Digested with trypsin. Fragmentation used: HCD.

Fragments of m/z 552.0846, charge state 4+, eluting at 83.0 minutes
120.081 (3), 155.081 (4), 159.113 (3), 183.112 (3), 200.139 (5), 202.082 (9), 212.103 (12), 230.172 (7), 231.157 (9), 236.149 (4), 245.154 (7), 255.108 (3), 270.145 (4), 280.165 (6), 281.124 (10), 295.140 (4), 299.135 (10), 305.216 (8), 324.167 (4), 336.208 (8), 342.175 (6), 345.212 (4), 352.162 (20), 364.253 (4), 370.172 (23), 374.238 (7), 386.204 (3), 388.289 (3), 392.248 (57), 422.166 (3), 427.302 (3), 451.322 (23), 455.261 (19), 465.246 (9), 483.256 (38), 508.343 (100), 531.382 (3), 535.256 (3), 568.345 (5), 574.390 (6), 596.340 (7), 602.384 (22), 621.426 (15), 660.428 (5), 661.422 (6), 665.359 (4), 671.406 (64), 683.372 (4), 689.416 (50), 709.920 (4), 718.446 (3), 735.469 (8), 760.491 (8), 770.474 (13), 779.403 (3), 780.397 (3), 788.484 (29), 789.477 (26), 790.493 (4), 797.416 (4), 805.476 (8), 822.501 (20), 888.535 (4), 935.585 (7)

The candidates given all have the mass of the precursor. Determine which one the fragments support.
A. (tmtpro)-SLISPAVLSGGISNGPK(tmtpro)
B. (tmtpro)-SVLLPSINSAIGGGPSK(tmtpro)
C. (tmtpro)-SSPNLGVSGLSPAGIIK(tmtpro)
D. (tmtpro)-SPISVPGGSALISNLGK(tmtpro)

D, which is (tmtpro)-SPISVPGGSALISNLGK(tmtpro).

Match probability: 0.99
Labelled peaks: y1 +K(tmtpro) at 451.322, y2 +G at 508.343, y3 +L at 621.426, y4 +N at 735.469, y5 +S at 822.501, y6 +I at 935.585, b1 +(tmtpro)-S at 392.248, b3 +PI at 602.384, b4 +S at 689.416, b5 +V at 788.484, y4-17 at 718.446, y5-17 at 805.476, b4-18 at 671.406, b5-18 at 770.474, a1 at 364.253, a3 at 574.390, a4 at 661.422, a5 at 760.491, int(PG) at 155.081, int(SN) at 202.082, int(PGG) at 212.103, int(PGGS) at 299.135, int(PGGSA) at 370.172, int(PGGSAL) at 483.256, intact tag at 305.216